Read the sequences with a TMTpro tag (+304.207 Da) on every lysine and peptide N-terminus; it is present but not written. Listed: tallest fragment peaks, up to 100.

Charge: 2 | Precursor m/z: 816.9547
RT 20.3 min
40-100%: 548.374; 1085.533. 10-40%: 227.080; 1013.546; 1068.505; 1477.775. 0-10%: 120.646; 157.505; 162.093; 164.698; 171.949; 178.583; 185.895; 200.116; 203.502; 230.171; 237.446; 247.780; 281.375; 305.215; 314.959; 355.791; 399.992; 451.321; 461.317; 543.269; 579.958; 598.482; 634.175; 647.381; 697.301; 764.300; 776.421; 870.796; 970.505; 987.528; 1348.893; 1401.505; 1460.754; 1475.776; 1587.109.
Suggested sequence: RGEEGHDPK
Match probability: 98%
Also possible: none close
PTMs: only the fixed ones | Chemical formula: C57[13C]14H115N17[15N]4O22 | Share of listed intensity explained: 65% | Bond coverage: 6 of 8 | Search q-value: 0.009 | Source protein: Heterogeneous nuclear ribonucleoprotein A3 (Hnrnpa3, Q6URK4) | Protein positions: 21-29 | Protein's organism: Rattus norvegicus | Measured neutral mass: 1631.895 Da
Peak annotations: y1 451.321 | y2 548.374 | b1 461.317 | b3 647.381 | b4 776.421 | b6 970.505 | b7 1085.533 | b7²⁺ 543.269 | b7-NH3 1068.505 | intact tag 305.215

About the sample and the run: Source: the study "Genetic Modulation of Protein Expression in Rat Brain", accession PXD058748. The origin of the sample is Rattus norvegicus. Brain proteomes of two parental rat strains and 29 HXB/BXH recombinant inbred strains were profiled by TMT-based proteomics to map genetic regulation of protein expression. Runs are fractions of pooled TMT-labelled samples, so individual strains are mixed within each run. The sample: material: whole brain. Proteins were subjected to digestion with trypsin. Measured on Orbitrap Fusion (HCD).